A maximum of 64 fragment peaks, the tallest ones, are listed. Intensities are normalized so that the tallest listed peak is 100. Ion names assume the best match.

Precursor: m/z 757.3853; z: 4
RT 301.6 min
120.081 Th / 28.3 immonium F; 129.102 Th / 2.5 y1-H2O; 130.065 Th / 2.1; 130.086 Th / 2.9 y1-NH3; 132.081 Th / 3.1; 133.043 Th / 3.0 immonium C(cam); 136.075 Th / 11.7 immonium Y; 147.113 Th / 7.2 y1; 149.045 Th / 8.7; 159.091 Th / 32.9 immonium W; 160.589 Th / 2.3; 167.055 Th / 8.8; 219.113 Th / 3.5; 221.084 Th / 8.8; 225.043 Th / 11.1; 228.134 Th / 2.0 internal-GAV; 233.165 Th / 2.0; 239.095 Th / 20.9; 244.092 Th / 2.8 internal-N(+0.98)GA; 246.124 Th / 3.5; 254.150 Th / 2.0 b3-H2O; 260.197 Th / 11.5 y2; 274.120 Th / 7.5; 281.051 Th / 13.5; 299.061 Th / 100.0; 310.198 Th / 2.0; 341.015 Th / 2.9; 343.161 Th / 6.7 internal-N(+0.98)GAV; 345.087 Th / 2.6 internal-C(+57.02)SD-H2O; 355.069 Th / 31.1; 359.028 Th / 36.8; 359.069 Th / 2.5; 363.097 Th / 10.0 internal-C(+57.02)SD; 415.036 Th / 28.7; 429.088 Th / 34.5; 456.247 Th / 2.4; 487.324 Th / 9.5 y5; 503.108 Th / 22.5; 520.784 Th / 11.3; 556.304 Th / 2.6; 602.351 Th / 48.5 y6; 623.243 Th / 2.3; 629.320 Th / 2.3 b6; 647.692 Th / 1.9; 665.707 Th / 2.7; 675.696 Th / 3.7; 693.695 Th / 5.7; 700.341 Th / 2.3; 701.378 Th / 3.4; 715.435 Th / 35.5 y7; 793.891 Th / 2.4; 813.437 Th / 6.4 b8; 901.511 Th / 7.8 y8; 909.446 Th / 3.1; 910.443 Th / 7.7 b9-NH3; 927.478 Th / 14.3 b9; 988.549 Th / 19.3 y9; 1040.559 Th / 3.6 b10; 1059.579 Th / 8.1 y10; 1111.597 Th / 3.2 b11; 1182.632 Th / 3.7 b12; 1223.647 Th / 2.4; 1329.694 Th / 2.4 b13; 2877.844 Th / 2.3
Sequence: LGTVEELANLAAFLC(+57.02)SDYASWIN(+0.98)GAVIK [99%]
Modified residues: carbamidomethylation on C15 and deamidation on N23 | Calculated monoisotopic mass: 3025.5107 Da | Precursor mass error: +0.5 ppm | Intensity explained: 42% | Species: Homo sapiens | Measured neutral mass: 3025.512 Da

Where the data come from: The sample comes from Homo sapiens. Sample conditions: material: ejaculated spermatozoa. The protease used was trypsin. Fragmentation by HCD.